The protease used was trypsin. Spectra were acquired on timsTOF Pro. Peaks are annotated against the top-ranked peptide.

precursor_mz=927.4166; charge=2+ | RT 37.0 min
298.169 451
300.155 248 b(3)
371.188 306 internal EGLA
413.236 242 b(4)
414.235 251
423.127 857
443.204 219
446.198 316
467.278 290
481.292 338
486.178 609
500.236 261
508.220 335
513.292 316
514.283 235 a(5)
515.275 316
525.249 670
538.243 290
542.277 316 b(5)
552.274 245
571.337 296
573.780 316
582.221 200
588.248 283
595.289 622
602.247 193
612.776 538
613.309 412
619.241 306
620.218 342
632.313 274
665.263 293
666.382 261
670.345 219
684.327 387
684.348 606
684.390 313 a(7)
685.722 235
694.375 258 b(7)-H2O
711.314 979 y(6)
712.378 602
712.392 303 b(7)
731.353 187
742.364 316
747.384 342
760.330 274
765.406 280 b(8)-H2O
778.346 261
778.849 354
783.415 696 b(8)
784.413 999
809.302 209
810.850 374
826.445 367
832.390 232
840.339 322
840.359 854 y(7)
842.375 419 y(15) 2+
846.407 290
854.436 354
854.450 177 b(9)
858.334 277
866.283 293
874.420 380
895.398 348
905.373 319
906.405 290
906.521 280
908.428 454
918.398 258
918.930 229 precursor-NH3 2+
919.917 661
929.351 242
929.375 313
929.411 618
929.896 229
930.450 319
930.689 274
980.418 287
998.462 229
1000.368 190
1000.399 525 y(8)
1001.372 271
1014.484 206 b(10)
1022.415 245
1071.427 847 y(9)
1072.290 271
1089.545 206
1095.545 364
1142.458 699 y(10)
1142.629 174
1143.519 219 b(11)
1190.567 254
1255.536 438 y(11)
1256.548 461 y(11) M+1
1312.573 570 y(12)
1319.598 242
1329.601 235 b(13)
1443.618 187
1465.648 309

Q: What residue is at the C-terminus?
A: The residue is lysine (K).

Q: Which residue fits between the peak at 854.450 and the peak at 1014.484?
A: Here the gap is 160.034, a match for cysteine (C) with carbamidomethylation with its residue mass of 160.031.

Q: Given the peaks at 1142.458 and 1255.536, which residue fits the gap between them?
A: Subtraction gives 113.078, which matches the residue mass of leucine or isoleucine (L/I) (113.084).

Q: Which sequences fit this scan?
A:
1) AVELEGLAAC[+57.0215]EGEYSQK, 99%

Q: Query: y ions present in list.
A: y6, y7, y8, y9, y10, y11, y12 and y15.

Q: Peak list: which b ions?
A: b3, b4, b5, b7, b8, b9, b10, b11 and b13.

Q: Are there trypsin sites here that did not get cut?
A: None.

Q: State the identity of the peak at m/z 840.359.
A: m/z 840.359 corresponds to y(7), i.e. the last 7 residues (EGEYSQK), charge 1+.